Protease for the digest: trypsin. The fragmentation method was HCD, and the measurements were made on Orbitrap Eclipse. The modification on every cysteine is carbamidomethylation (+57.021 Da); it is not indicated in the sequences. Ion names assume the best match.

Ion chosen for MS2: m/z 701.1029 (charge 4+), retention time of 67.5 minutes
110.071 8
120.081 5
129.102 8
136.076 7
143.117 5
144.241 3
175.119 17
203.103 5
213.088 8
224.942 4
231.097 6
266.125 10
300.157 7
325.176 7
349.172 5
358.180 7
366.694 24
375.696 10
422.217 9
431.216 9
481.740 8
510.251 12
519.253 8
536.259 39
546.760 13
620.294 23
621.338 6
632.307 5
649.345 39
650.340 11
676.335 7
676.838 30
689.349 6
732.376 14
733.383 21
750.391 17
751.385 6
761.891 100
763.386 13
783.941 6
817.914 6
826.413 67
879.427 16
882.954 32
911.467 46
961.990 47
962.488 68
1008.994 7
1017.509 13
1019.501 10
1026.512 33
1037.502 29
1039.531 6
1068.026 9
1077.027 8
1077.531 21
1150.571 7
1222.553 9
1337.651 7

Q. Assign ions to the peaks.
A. 110.071 -> imm H; 120.081 -> imm F; 175.119 -> y1; 203.103 -> int(TE-CO); 213.088 -> int(TE-H2O); 231.097 -> int(TE); 266.125 -> b2; 300.157 -> int(GLE); 325.176 -> b6(2+); 366.694 -> b7-H2O(2+); 375.696 -> b7(2+); 422.217 -> b4; 431.216 -> b8-H2O(2+); 481.740 -> b9-H2O(2+); 510.251 -> b10-H2O(2+); 519.253 -> b10(2+); 536.259 -> b5; 546.760 -> y9(2+); 620.294 -> y10(2+); 632.307 -> b6-NH3; 649.345 -> b6; 676.335 -> y5; 676.838 -> y11(2+); 732.376 -> b7-H2O; 733.383 -> y12(2+); 750.391 -> b7; 761.891 -> y13(2+); 826.413 -> y14(2+); 879.427 -> b8; 882.954 -> y15(2+); 911.467 -> y16(2+); 961.990 -> y17(2+); 962.488 -> y17(2+) isotope; 1017.509 -> y18-H2O(2+); 1019.501 -> b10-H2O; 1026.512 -> y18(2+); 1037.502 -> b10; 1068.026 -> y19-H2O(2+); 1077.027 -> y19(2+); 1150.571 -> b11; 1222.553 -> y10-NH3

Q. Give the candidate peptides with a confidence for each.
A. HQGVNITETGLEGLLFGMLDRETDR 0.99